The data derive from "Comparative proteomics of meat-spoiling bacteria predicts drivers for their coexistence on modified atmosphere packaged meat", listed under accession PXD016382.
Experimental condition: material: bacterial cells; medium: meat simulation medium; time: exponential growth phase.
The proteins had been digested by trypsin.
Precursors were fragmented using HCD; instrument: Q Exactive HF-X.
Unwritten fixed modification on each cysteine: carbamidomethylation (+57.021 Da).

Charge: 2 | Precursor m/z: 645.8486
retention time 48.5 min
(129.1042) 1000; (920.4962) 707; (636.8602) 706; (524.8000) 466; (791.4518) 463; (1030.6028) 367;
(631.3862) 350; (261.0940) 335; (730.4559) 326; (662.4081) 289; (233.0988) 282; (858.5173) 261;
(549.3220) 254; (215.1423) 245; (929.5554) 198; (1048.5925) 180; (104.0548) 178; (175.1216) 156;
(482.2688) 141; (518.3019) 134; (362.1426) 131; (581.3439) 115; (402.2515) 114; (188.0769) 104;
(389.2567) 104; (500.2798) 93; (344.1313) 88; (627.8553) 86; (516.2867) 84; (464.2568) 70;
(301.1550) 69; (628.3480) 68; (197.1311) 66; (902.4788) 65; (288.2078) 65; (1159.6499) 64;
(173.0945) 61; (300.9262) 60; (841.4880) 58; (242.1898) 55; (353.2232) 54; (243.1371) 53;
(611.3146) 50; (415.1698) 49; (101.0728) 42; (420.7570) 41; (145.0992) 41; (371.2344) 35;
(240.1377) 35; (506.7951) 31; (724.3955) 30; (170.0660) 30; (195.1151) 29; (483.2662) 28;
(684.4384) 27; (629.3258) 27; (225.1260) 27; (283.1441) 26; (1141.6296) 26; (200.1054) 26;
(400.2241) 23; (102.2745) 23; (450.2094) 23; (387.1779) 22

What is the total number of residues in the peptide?
Length: 11 residues.

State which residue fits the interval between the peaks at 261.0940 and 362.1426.
The two peaks differ by 101.0486; this matches threonine (T), residue mass 101.0477.

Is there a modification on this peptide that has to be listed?
None.

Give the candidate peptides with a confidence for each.
METAQVLETIR (99%)

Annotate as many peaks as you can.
{"Imm-Q": 101.07, "Imm-M": 104.05, "y1": 175.12, "a2": 233.10, "b2": 261.09, "TAQ-H2O internal": 283.14, "y2": 288.21, "TAQ internal": 301.16, "b3-H2O": 344.13, "b3": 362.14, "y3": 389.26, "TAQV internal": 400.22, "b4-H2O": 415.17, "y7-H2O++": 420.76, "y9-H2O++": 506.80, "y4": 518.30, "y5": 631.39, "y6": 730.46, "y7-NH3": 841.49, "y7": 858.52, "y8": 929.56, "y9": 1030.60, "y10-H2O": 1141.63, "y10": 1159.65}